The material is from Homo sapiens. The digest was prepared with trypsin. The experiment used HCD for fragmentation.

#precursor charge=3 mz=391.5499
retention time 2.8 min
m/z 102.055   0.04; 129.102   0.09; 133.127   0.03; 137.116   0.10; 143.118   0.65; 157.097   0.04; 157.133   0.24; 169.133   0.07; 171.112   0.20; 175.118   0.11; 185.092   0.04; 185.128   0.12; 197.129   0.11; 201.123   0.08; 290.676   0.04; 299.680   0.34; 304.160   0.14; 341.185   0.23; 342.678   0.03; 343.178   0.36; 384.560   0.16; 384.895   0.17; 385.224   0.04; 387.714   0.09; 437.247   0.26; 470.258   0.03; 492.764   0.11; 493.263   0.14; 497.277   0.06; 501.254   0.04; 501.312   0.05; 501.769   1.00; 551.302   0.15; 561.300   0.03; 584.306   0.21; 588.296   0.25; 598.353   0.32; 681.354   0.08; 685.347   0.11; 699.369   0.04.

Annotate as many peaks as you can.
ion	m/z
y1	175.118
y2	304.160
y4	561.300
y6(2+)	387.714
y7(2+)	437.247
y8(2+)	501.769
y9(2+)	551.302
b2	171.112
y8-H2O(2+)	492.764
a2	143.118
internal VG-CO	129.102
internal VG	157.097
imm. E	102.055

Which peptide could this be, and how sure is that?
AVEVGRKEER
Match confidence: 99%

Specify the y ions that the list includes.
y1, y2, y4, y6, y7, y8 and y9.

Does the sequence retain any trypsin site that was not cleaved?
2: after R6 and K7.

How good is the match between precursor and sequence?
From the calculated m/z, 391.5509, an error of -2.6 ppm follows.

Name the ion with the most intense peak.
The peak at m/z 501.769 comes from y8(2+), that is, the last 8 residues (EVGRKEER), charge 2+.